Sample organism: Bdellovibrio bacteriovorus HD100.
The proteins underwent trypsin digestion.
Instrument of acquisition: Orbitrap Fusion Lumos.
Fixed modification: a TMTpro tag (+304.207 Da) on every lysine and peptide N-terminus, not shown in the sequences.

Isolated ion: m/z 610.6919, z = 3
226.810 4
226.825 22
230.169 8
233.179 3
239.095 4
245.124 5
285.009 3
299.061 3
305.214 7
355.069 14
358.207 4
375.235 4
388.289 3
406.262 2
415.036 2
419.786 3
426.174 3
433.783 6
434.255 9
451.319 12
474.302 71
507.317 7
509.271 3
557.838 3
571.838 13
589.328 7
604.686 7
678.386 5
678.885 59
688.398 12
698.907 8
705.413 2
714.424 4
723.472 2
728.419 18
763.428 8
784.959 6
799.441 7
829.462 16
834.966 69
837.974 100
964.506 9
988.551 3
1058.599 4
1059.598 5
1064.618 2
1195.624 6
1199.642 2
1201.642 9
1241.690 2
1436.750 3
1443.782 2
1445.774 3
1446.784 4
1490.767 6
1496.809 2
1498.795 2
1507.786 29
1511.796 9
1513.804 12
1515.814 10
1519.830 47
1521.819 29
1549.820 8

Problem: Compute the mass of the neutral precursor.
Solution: From (m/z − 1.00728) × 3 we get 1829.054 Da.

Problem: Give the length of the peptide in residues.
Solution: It contains 10 residues.

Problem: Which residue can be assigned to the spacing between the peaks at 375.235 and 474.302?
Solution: Delta = 99.067; match: valine (V) (residue mass 99.068).

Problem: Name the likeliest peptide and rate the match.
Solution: EKFEVDVLSR
Reliability: 0.99
Other contenders: none

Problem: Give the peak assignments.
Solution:
y3 +LSR 375.235
y4 +V 474.302
y5 +D 589.328
y6 +V 688.398
y8 +FE 964.506
y9^2 +K 698.907
b1 +E 434.255
b2^2 +K 433.783
b3^2 +F 507.317
b4^2 +E 571.838
b6^2 +VD 678.885
b7^2 +V 728.419
b8^2 +L 784.959
y2-NH3 245.124
y3-NH3 358.207
a1 406.262
precursor-H2O^3 604.686
cleaved tag 305.214

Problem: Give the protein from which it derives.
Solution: Putative dehydrogenase (Bd3161, Q6MIJ5), residues 25 to 34.

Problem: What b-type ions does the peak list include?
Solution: b1, b2, b3, b4, b6, b7 and b8.